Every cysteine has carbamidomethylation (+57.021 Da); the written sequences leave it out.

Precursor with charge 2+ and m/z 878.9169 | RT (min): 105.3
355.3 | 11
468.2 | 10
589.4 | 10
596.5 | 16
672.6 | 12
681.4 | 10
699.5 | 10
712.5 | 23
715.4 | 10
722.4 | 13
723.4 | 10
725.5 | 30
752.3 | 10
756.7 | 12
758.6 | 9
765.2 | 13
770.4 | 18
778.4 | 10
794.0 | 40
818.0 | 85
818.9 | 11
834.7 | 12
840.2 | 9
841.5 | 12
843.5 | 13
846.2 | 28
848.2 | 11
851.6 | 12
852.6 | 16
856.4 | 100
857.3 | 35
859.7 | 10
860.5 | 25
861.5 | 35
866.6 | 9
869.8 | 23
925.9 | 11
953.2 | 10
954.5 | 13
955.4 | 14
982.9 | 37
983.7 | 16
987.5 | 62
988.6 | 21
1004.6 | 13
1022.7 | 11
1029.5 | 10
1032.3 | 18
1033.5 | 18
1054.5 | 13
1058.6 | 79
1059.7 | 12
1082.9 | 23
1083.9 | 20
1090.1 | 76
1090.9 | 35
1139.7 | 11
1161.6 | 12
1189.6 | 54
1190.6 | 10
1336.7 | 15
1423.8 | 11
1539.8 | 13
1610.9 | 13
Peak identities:
ion	m/z
y3 +HAK	355.3
y4 +I	468.2
y5 +Q	596.5
y6 +E	725.5
y7 +M	856.4
y8 +M	987.5
y9 +A	1058.6
y10 +M	1189.6
y11 +F	1336.7
y12 +S	1423.8
y12²⁺	712.5
y13²⁺ +Y	794.0
y14²⁺ +V	843.5
b7	770.4
b9 +MM	1032.3
b10 +E	1161.6
b13 +QIH	1539.8
b6-H2O	681.4
b7-H2O	752.3
y7 isotope	857.3
y8 isotope	988.6
y9 isotope	1059.7
y10 isotope	1190.6
Proposed sequence: AVYSFMAMMEQIHAK [99%]
Modifications: none; Precursor mass error: +2.6 ppm; Cleavages seen: 13 of 14; Species: Staphylococcus aureus; Neutral mass: 1755.819 Da; Order not fixed by the main ion series: A14-K15

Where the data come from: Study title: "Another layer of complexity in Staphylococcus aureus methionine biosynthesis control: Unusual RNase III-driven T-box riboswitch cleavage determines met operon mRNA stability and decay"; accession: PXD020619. Species of origin: Staphylococcus aureus subsp. aureus str. Newman. Protein digestion was performed with trypsin. The fragmentation method was CID. Fragment masses are of low resolution, good to about 0.5 m/z.